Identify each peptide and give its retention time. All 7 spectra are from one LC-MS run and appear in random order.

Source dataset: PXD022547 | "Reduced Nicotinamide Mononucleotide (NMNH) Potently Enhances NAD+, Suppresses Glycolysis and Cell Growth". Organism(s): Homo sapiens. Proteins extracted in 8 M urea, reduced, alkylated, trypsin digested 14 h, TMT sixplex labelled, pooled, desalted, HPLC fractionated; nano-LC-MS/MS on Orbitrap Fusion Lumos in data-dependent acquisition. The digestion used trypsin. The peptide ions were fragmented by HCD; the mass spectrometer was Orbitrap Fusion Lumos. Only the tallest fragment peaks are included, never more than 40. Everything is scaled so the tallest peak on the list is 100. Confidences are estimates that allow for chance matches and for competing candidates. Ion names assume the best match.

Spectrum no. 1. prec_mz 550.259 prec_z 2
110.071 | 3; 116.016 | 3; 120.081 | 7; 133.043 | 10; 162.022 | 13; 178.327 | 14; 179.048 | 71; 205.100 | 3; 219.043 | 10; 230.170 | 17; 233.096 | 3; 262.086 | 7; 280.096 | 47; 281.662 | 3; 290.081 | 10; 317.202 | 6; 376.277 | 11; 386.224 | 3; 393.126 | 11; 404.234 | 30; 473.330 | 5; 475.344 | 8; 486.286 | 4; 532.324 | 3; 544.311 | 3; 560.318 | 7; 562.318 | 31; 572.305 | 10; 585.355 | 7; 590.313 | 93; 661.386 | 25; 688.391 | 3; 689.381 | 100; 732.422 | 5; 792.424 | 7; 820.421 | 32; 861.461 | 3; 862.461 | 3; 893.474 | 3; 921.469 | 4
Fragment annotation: {"133.043": "imm. C(cam)", "179.048": "y1", "205.100": "internal MT-CO", "230.170": "tag ion", "233.096": "internal MT", "262.086": "y2-H2O", "280.096": "y2", "317.202": "b1", "386.224": "b2-H2O", "393.126": "y3-H2O", "404.234": "b2", "562.318": "a3", "572.305": "b3-H2O", "590.313": "b3", "661.386": "a4", "689.381": "b4", "792.424": "a5", "820.421": "b5", "893.474": "a6", "921.469": "b6"}
Assignment: (+229.16)-SSWVMTC(+57.02) - very strong, 99%
RT (min): 60.1

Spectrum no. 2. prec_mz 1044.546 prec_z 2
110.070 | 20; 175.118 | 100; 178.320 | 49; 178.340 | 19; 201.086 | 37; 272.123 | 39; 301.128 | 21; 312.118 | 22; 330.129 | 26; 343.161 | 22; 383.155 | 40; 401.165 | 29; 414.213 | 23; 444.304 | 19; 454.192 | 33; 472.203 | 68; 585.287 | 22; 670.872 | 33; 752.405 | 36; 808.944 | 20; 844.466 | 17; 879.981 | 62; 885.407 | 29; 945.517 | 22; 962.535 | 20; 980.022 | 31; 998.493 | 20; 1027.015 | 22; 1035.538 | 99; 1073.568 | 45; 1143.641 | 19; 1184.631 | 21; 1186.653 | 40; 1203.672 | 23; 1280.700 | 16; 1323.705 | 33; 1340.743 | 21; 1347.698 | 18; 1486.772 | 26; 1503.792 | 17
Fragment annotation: {"110.070": "imm. H", "175.118": "y1", "201.086": "b2", "272.123": "internal AEA", "301.128": "internal YH", "312.118": "b3-H2O", "330.129": "b3", "343.161": "internal AEAA", "383.155": "b4-H2O", "401.165": "b4", "414.213": "internal IYH", "444.304": "y3", "454.192": "b5-H2O", "472.203": "b5", "585.287": "b6", "670.872": "y10++", "752.405": "y11++", "808.944": "y12++", "844.466": "y13++", "879.981": "y14++", "885.407": "b8", "945.517": "y7-NH3", "962.535": "y7", "980.022": "y16++", "998.493": "b9", "1035.538": "precursor-H2O++", "1073.568": "y8-NH3", "1186.653": "y9-NH3", "1203.672": "y9", "1323.705": "y10-NH3", "1340.743": "y10", "1486.772": "y11-NH3", "1503.792": "y11"}
Assignment: EAEAAIYHLQLFEELRR - very strong, 99%
RT (min): 64.0

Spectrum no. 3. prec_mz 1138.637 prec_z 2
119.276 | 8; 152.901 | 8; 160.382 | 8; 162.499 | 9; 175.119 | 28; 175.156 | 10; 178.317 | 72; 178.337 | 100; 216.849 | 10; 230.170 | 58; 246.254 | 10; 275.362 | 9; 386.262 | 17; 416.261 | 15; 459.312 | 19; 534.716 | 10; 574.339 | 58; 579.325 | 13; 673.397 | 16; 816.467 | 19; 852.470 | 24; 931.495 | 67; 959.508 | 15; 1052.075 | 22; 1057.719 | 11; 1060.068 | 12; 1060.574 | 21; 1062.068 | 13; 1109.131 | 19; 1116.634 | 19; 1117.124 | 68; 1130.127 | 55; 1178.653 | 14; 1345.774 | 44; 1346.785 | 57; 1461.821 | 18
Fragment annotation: {"175.119": "y1", "230.170": "tag ion", "416.261": "y4", "459.312": "b2", "574.339": "b3", "579.325": "y5", "673.397": "y9++", "816.467": "b5", "931.495": "b6", "1130.127": "precursor-NH3++", "1345.774": "y9", "1346.785": "y9 13C"}
Assignment: TK(+229.16)DIEDVFYK(+229.16)YGAIR - very strong, 99%
RT (min): 62.8

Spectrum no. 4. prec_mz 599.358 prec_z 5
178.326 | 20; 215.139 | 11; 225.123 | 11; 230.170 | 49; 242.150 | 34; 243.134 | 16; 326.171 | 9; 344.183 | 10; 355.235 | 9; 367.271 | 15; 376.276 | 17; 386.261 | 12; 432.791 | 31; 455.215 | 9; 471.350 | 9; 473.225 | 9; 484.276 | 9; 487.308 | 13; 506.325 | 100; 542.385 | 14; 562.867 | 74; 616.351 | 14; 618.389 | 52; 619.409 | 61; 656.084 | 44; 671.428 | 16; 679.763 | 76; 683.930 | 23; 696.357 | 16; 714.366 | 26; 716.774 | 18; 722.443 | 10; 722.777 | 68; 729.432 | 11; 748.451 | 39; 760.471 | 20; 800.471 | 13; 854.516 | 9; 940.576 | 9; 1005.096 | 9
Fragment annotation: {"215.139": "internal LE-CO", "225.123": "b2-NH3", "230.170": "tag ion", "242.150": "b2", "243.134": "internal LE", "326.171": "internal LET-H2O", "344.183": "internal LET", "355.235": "b3", "367.271": "y2++", "376.276": "y1", "432.791": "y3++", "471.350": "internal LK(+229.16)", "473.225": "internal LETE", "484.276": "b4", "487.308": "internal K(+229.16)E", "506.325": "y4++", "542.385": "internal ALK(+229.16)", "562.867": "y5++", "616.351": "internal K(+229.16)EE", "618.389": "y9+++", "619.409": "y6++", "656.084": "y10+++", "671.428": "internal EALK(+229.16)", "679.763": "y11+++", "683.930": "y7++", "696.357": "b6-H2O", "714.366": "b6", "722.777": "y12+++", "729.432": "internal LK(+229.16)EE", "748.451": "y8++", "760.471": "y13+++"}
Assignment: LQLETEIEALK(+229.16)EELLFMK(+229.16)K(+229.16) - very strong, 99%
RT (min): 103.5

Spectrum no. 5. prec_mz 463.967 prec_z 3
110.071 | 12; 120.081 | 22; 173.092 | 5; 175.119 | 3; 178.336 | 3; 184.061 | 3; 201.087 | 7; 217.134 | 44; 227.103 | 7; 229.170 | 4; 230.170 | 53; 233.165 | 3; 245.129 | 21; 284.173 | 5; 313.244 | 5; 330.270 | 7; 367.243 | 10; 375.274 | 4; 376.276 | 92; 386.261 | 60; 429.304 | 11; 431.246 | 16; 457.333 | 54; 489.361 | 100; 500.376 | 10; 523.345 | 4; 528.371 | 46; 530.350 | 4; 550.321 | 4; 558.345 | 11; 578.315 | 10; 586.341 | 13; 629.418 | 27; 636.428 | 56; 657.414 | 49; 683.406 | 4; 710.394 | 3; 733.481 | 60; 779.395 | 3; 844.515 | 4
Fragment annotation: {"120.081": "imm. F", "173.092": "internal AE-CO", "201.087": "internal AE", "217.134": "internal PF-CO", "227.103": "internal EP", "229.170": "b2++", "230.170": "tag ion", "245.129": "internal PF", "367.243": "y4++", "376.276": "y1", "429.304": "internal K(+229.16)A", "457.333": "b2", "489.361": "y2", "500.376": "a3", "528.371": "b3", "558.345": "internal K(+229.16)AE", "629.418": "a4", "636.428": "y3", "657.414": "b4", "733.481": "y4", "844.515": "y5-H2O"}
Assignment: VK(+229.16)AEPFIK(+229.16) - very strong, 99%
RT (min): 35.7

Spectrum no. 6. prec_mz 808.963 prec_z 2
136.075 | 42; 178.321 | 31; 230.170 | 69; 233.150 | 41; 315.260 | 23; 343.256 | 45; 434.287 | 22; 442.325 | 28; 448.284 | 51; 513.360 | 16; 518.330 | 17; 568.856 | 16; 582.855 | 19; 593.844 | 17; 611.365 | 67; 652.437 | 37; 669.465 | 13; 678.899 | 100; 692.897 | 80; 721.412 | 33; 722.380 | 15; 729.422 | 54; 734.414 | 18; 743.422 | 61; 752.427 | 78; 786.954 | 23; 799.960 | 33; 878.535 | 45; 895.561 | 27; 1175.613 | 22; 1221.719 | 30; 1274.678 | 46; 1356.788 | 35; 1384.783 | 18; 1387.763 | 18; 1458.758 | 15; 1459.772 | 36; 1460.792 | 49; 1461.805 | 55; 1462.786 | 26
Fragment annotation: {"136.075": "imm. Y", "230.170": "tag ion", "233.150": "y2", "315.260": "a1", "343.256": "b1", "442.325": "b2", "448.284": "b6++", "513.360": "b3", "582.855": "b9++", "611.365": "b10++", "652.437": "b4-NH3", "669.465": "b4", "692.897": "b11++", "722.380": "y7", "734.414": "b12-H2O++", "743.422": "b12++", "799.960": "precursor-H2O++", "878.535": "b6-NH3", "895.561": "b6", "1175.613": "y11", "1221.719": "b10", "1274.678": "y12", "1356.788": "a11", "1384.783": "b11"}
Assignment: (+229.16)-LVARPEPATGYTL - very strong, 99%
RT (min): 57.5

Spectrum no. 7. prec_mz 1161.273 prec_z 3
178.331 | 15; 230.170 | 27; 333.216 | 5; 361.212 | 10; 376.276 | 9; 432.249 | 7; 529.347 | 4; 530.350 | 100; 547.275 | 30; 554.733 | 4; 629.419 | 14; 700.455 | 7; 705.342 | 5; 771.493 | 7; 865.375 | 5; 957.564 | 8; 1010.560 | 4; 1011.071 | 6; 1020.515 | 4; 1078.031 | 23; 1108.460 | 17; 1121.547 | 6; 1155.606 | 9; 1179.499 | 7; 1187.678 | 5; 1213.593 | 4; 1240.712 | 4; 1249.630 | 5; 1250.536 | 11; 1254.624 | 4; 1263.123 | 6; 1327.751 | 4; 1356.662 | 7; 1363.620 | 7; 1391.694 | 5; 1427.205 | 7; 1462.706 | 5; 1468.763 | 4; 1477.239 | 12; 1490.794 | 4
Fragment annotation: {"230.170": "tag ion", "333.216": "a1", "361.212": "b1", "376.276": "y1", "432.249": "b2", "530.350": "y3", "547.275": "b3", "629.419": "y4", "700.455": "y5", "705.342": "b5", "771.493": "y6", "865.375": "b6", "957.564": "y7", "1010.560": "y15++", "1020.515": "b15++", "1078.031": "b16++", "1108.460": "b8", "1121.547": "b17++", "1155.606": "precursor-NH3+++", "1179.499": "b9", "1187.678": "y19++", "1213.593": "b19++", "1240.712": "y10", "1250.536": "b10", "1254.624": "b20-NH3++", "1263.123": "b20++", "1327.751": "y11", "1363.620": "b11", "1391.694": "b22++", "1427.205": "b23++"}
Assignment: (+229.16)-MADGTC(+57.02)QDAAIVGYK(+229.16)DSPSVWAAVPGK(+229.16) - very strong, 99%
RT (min): 77.7